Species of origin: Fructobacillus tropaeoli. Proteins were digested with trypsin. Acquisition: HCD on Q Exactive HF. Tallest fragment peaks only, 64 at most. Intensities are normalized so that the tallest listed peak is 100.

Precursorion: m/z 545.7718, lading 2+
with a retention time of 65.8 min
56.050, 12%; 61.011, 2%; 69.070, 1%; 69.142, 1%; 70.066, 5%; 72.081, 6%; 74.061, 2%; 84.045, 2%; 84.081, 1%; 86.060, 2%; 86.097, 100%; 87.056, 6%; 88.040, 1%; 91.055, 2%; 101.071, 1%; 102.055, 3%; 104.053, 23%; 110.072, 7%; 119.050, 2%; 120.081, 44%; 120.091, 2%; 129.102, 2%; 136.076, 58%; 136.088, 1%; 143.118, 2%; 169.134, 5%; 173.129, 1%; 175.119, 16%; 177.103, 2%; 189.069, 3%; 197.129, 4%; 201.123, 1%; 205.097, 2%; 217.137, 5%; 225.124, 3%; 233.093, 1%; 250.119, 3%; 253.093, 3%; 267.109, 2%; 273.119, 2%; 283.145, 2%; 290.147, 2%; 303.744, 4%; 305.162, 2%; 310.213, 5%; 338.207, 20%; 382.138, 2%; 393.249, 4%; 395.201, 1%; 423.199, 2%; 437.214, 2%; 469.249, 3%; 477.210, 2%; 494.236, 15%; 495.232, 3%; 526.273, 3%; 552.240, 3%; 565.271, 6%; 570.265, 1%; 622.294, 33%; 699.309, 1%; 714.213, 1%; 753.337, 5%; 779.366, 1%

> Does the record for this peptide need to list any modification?
Yes, the following: cyclisation to pyroglutamate on the N-terminus.

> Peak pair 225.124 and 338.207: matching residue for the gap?
Difference 113.083, in line with leucine or isoleucine (L/I) (residue mass 113.084).

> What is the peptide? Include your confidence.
{"(pyro)-QLLMGAGFDR": "almost certain"}

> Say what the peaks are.
84.045: a1
86.097: L/I immonium
88.040: D immonium
101.071: Q immonium
104.053: M immonium
120.081: F immonium
175.119: y1
177.103: internal-GF-CO
189.069: internal-MG
197.129: a2
205.097: internal-GF
225.124: b2
273.119: y2-NH3
283.145: y5²⁺
290.147: y2
310.213: a3
338.207: b3
437.214: y3
469.249: b4
477.210: y4-NH3
494.236: y4
526.273: b5
565.271: y5
622.294: y6
753.337: y7

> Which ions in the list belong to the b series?
b2, b3, b4 and b5.